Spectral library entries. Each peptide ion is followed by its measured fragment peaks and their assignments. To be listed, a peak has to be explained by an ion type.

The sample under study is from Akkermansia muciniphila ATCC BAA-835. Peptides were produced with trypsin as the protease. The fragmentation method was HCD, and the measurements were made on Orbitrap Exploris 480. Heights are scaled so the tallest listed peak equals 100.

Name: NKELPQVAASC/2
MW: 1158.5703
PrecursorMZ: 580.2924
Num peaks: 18
191.05 16 y2-18
209.06 79 y2
226.12 50 b2-17
243.15 21 b2
325.19 31 internal-PQV
355.69 54 b6^2+
372.19 23 b3
396.22 28 b7-18^2+
405.23 55 b7^2+
440.75 21 b8^2+
467.26 28 b4-18
485.27 61 b4
565.30 20 b5-17
675.31 30 y7
710.38 100 b6
809.45 36 b7
880.49 23 b8
951.53 16 b9
Assignment confidence: 99%

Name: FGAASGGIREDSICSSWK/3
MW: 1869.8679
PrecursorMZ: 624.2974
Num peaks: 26
115.09 5 internal-AA-28
120.08 100 immonium F
129.10 20 y1-18
130.09 5 y1-17
143.08 3 internal-AA
147.11 15 y1
159.09 21 immonium W
177.10 14 a2
200.10 3 internal-GAA
205.10 48 b2
245.13 6 y4-18^2+
276.13 22 b3
333.19 12 y2
420.22 5 y3
507.26 5 y4
610.26 6 y5
690.83 4 y12^2+
691.34 4 y12^2+ isotope
719.34 17 y13^2+
762.86 42 y14^2+
798.38 38 y15^2+
810.38 4 y7
833.90 29 y16^2+
853.39 5 y17-18^2+
862.41 59 y17^2+
1193.53 5 y10-17
Assignment confidence: 99%

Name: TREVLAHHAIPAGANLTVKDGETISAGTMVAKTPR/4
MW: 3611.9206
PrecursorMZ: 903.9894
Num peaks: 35
110.07 12 immonium H
272.17 4 y2
373.22 5 y3
472.76 33 b8^2+
508.28 90 b9^2+
564.82 100 b10^2+
572.35 8 y5
648.86 5 b12^2+
670.39 3 b6
671.42 5 y6
769.91 5 b15^2+
770.42 6 b15^2+ isotope
807.45 24 b7
826.45 6 b16^2+
829.11 10 y25^3+
867.98 4 b17-18^2+
876.98 4 b17^2+
877.48 7 b17^2+ isotope
899.48 6 p-18^4+
899.74 14 p-17^4+
899.99 13 p-17^4+ isotope
917.51 3 b18-18^2+
926.51 7 b18^2+
960.53 11 y9
981.52 4 y19^2+
1015.54 4 b9
1031.57 6 y10
1118.60 16 y11
1128.63 13 b10
1159.12 3 y23^2+
1159.62 6 y23^2+ isotope
1231.68 4 y12
1234.16 5 y25-18^2+
1234.65 11 y25-17^2+
1243.17 76 y25^2+
Assignment confidence: 99%

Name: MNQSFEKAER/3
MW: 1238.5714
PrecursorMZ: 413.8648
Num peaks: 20
101.07 7 immonium Q
102.05 20 immonium E
104.05 100 immonium M
120.08 19 immonium F
175.12 35 y1
229.06 6 b2-17
304.16 9 y2
316.67 6 y5^2+
375.20 42 y3
390.21 16 y6^2+
433.72 29 y7^2+
488.75 29 y8-18^2+
489.24 56 y8-17^2+
497.75 15 y8^2+
503.30 30 y4
546.26 37 y9-17^2+
554.77 42 y9^2+
632.34 30 y5
779.40 28 y6
866.44 53 y7
Assignment confidence: 99%

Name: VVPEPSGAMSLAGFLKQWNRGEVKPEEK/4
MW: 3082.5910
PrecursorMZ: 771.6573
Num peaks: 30
120.08 10 immonium F
129.10 18 y1-18
171.15 32 a2
185.09 5 internal-PS
199.11 37 internal-PE-28
199.14 13 b2
227.10 51 internal-PE
276.16 6 y2
313.15 7 internal-PSGA
502.25 14 y4
666.34 8 b7
722.12 14 y26^4+
722.37 23 y26^4+ isotope
722.62 15 y26^4+ 2nd isotope
750.38 4 y12^2+
814.43 5 y13^2+
825.77 8 y22^3+
854.78 15 y23^3+
887.13 100 y24^3+
930.15 4 y25^3+
944.50 5 y15^2+
962.50 11 y26^3+
973.02 15 y16^2+
1008.54 17 y17^2+
1065.09 7 y18^2+
1108.60 13 y19^2+
1174.12 9 y20^2+
1238.13 6 y22^2+
1281.68 6 y23^2+
1330.19 16 y24^2+
Assignment confidence: 99%

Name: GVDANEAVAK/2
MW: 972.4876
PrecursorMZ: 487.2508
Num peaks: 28
129.10 100 a2
130.09 2 y1-17
147.11 5 y1
157.10 26 b2
159.08 4 internal-DA-28
187.07 4 internal-DA
200.14 2 y2-18
215.10 2 internal-VD
218.15 11 y2
244.09 3 internal-NE
272.12 11 b3
300.15 1 internal-EAV
301.11 2 internal-DAN
315.13 7 internal-ANE
317.22 7 y3
386.17 2 internal-ANEA
388.25 8 y4
414.20 2 internal-NEAV
430.16 5 internal-DANE
478.25 1 p-18^2+
499.29 1 y5-18
517.30 7 y5
614.31 2 y6-17
631.34 17 y6
702.38 16 y7
799.40 3 y8-18
800.38 3 y8-17
817.40 71 y8
Assignment confidence: 99%